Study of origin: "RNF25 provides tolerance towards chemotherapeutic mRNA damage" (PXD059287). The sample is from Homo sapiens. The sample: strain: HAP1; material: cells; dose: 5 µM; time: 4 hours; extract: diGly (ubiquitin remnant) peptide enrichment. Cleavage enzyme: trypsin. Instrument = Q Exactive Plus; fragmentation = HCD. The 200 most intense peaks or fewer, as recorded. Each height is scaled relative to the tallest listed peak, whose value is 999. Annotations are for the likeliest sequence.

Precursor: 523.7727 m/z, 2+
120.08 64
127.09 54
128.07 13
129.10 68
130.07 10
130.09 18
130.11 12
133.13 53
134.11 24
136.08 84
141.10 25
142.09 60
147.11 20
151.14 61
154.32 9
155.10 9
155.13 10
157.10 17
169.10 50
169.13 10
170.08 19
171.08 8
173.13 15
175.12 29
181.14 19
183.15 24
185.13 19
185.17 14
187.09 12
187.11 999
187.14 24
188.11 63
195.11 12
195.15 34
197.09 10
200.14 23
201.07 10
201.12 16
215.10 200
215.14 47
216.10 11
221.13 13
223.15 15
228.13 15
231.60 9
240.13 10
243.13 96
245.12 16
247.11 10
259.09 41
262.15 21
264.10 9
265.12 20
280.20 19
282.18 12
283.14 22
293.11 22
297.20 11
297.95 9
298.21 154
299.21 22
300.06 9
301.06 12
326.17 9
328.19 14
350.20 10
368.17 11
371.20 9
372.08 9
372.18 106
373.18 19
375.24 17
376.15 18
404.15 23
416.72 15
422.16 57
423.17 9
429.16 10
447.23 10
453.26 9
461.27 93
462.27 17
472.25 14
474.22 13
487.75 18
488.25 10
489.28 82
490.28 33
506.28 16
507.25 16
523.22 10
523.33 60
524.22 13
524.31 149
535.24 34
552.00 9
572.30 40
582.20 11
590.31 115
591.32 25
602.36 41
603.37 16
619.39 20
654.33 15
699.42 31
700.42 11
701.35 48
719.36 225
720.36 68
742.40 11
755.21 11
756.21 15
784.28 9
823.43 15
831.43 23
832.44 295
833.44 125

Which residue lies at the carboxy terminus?
Lysine, written K.

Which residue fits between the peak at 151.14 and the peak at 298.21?
Measured gap 147.07 versus residue mass 147.07: a match to phenylalanine (F).

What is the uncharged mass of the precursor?
Taking the proton mass 1.00728 off the m/z and then multiplying by 2 gives 1045.531 Da.

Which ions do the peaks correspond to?
ion	m/z
imm. F	120.08
y1-H2O	133.13
y1-NH3	134.11
imm. Y	136.08
y1	151.14
a2	187.11
a2 isotope	188.11
b2-H2O	197.09
b2	215.10
int IE-CO	215.14
b2 isotope	216.10
int IE	243.13
int EE	259.09
y2	298.21
y2 isotope	299.21
b3	328.19
int IEE	372.18
int IEE isotope	373.18
int EEY-H2O	404.15
y6++	416.72
int EEY	422.16
y3	461.27
int IEEY	535.24
y4-H2O	572.30
y4	590.31
y4 isotope	591.32
y5-H2O	701.35
y5	719.36
y5 isotope	720.36
y6	832.44
y6 isotope	833.44

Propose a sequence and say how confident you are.
DVIEEYFK[+4.0251] (99%)

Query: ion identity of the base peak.
The ion a2 accounts for m/z 187.11: the first 2 residues (DV), charge 1+, minus CO.

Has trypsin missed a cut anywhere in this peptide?
None were missed.

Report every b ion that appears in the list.
b2 and b3.